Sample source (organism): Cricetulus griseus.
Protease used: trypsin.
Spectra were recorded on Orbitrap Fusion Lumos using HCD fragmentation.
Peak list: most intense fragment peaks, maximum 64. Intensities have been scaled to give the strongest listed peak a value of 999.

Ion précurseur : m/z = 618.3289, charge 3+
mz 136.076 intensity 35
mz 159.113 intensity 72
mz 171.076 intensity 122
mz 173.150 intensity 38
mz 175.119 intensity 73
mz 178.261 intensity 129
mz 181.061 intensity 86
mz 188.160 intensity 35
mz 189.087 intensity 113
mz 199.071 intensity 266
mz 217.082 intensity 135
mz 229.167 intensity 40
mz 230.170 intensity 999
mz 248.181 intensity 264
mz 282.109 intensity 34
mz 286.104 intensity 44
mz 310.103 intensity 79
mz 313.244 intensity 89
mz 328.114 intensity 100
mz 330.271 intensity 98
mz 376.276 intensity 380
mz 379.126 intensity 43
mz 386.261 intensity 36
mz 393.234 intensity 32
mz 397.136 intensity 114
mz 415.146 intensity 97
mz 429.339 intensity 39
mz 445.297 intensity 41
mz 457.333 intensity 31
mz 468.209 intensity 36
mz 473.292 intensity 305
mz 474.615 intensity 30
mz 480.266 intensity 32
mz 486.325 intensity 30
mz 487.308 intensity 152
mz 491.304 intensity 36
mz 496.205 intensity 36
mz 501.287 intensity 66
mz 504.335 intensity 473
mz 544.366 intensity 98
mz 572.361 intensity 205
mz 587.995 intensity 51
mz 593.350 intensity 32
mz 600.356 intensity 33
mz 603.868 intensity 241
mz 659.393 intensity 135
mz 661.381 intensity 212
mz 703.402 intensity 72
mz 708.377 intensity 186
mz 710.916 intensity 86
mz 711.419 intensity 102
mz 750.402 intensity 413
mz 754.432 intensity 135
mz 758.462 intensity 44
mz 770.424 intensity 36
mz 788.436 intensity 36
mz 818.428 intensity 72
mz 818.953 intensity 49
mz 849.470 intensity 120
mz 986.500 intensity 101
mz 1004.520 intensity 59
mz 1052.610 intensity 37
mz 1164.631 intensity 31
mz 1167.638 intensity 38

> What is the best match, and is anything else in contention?
ESESVDK(tmt)VMDQK(tmt), probability 99%

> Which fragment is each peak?
- 189.087: a2
- 199.071: b2-H2O
- 217.082: b2
- 230.170: intact tag
- 328.114: b3-H2O
- 376.276: y1
- 415.146: b4-H2O
- 429.339: int K(tmt)V-CO
- 445.297: int DK(tmt)-CO
- 457.333: int K(tmt)V
- 473.292: int DK(tmt)
- 486.325: y2-H2O
- 487.308: y2-NH3
- 504.335: y2
- 572.361: int VDK(tmt)
- 603.868: y6^2
- 659.393: int SVDK(tmt)
- 661.381: y7^2
- 703.402: int DK(tmt)VM
- 710.916: y8^2
- 711.419: y8^2 M+1
- 750.402: y4
- 754.432: y9^2
- 818.953: y10^2
- 849.470: y5
- 986.500: b7-H2O
- 1004.520: b7

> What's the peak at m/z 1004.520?
m/z 1004.520 represents b7, namely the first 7 residues (ESESVDK), charge 1+.

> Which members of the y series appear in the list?
y1, y2, y4, y5, y6, y7, y8, y9 and y10.

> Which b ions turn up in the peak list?
b2 and b7.